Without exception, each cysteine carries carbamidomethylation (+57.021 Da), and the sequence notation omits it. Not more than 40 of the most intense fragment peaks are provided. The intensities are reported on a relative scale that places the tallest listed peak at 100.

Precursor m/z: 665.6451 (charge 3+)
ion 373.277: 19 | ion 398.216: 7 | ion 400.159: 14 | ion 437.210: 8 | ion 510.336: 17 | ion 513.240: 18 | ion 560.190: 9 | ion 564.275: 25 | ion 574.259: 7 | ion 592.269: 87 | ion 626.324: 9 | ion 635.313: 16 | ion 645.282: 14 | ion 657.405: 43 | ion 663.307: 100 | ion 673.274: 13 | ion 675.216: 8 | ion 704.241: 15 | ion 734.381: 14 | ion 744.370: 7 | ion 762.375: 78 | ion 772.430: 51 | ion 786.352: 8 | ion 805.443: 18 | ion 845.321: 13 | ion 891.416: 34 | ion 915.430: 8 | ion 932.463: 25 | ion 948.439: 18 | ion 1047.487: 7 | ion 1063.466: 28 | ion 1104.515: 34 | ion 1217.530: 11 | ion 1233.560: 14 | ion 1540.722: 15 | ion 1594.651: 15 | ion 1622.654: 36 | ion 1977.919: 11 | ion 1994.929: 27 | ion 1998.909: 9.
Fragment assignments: 373.277 (y3) | 510.336 (y4) | 657.405 (y5) | 772.430 (y6) | 932.463 (y7) | 1047.487 (y8) | 1104.515 (y9) | 1233.560 (y10) | 1540.722 (y13) | 592.269 (b5) | 663.307 (b6) | 762.375 (b7) | 891.416 (b8) | 948.439 (b9) | 1063.466 (b10) | 1622.654 (b14) | 915.430 (y7-NH3) | 574.259 (b5-H2O) | 744.370 (b7-H2O) | 564.275 (a5) | 635.313 (a6) | 734.381 (a7) | 1594.651 (a14) | 1994.929 (precursor) | 398.216 (internal FHI) | 400.159 (internal DFH) | 437.210 (internal EHAV) | 513.240 (internal DFHI) | 560.190 (internal CDFH)
Shortlist:
1. (-17.03)-QLTEHAVEGDCDFHILK - 99%
Mods: cyclisation to pyroglutamate on the N-terminus; Formula: C87H131N23O29S; Explained intensity: 86%; Protein's organism: Mus musculus; Observed mass: 1993.913 Da; Order taken from the database: Q1-E4, I15-K17

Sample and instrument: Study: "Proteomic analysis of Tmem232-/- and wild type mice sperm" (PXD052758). The sample material stems from Mus musculus. The digest was prepared with trypsin. The peptides were measured on timsTOF Pro. Fragments with a clear isotope pattern were recalculated as singly charged ions.